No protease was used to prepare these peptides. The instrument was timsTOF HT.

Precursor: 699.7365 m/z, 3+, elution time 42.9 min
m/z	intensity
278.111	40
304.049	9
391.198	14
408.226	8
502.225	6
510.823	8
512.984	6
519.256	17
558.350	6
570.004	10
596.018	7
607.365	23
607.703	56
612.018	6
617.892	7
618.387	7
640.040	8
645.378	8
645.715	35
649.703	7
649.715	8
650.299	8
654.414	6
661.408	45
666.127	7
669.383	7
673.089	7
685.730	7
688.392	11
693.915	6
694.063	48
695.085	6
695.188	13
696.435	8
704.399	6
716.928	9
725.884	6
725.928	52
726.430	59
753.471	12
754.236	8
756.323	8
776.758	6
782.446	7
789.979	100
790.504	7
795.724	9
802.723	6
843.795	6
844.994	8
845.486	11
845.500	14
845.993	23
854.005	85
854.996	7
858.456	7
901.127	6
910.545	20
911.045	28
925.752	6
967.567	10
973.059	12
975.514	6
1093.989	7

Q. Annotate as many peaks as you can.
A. 558.350 y5 | 510.823 y9(2+) | 617.892 y11(2+) | 661.408 y12(2+) | 725.928 y13(2+) | 789.979 y14(2+) | 854.005 y15(2+) | 910.545 y16(2+) | 607.365 y16(3+) | 967.567 y17(2+) | 645.378 y17(3+) | 278.111 b2 | 391.198 b3 | 519.256 b4 | 753.471 y7-17 | 716.928 y13-18(2+) | 844.994 y15-18(2+) | 845.486 y15-17(2+) | 502.225 b4-17 | 694.063 precursor-17(3+) | 726.430 y13(2+) iso1 | 845.500 y15-18(2+) iso1 | 911.045 y16(2+) iso1

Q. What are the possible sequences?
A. {"YNIQKESTLHLVLRLRGG": 0.99}